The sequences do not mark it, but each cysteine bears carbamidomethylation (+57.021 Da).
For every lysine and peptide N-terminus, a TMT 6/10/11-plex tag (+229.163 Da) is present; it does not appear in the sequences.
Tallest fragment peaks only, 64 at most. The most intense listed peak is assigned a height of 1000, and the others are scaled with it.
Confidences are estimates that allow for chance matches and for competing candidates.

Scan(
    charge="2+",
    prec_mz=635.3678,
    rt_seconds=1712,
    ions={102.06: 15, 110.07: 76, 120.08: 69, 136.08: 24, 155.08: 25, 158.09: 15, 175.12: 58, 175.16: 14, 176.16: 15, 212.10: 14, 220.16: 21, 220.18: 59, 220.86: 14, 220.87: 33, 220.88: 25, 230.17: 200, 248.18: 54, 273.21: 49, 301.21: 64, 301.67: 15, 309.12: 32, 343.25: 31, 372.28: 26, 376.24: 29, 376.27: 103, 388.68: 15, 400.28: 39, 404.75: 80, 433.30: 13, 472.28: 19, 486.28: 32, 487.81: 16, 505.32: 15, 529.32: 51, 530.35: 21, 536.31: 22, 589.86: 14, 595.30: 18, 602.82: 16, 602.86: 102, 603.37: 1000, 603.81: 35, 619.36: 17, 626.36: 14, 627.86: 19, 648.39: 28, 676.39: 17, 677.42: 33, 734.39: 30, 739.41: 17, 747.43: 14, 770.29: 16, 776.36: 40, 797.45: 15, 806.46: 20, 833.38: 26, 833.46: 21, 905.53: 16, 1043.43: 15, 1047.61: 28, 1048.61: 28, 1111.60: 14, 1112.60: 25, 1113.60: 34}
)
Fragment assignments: {"y(1)": 376.27, "b(1)": 301.21, "b(2)": 400.28, "b(3)": 529.32, "b(4)": 676.39, "b(5)": 747.43, "y(4)-CH4SO": 677.42, "y(5)-CH4SO": 806.46, "y(6)-CH4SO": 905.53, "a(1)": 273.21, "a(2)": 372.28, "a(4)": 648.39, "p-CH4SO++": 603.37, "p-H2O++": 626.36, "Imm-E": 102.06, "Imm-F": 120.08, "intact tag": 230.17}
Leading candidate: AVEFAM[Oxidation]K
How sure: fairly high, 90%
Modified residues: oxidation on M6
Calculated mass: 1268.7204 Da
Explained intensity: 57%
Cleavages seen: 6 of 6
Source protein: Aspartyl/glutamyl-tRNA(Asn/Gln) amidotransferase subunit B (gatB, A0A6P1ZJX9)
Neutral mass: 1268.721 Da

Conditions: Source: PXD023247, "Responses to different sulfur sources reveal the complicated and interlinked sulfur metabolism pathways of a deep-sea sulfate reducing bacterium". Origin (species): Oceanidesulfovibrio marinus. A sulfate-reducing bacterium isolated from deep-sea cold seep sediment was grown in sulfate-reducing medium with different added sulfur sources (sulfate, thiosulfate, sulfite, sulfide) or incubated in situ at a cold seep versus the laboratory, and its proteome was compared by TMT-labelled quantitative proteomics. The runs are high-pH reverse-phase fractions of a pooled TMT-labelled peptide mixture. Digestion: trypsin. These are HCD spectra acquired on Q Exactive Plus.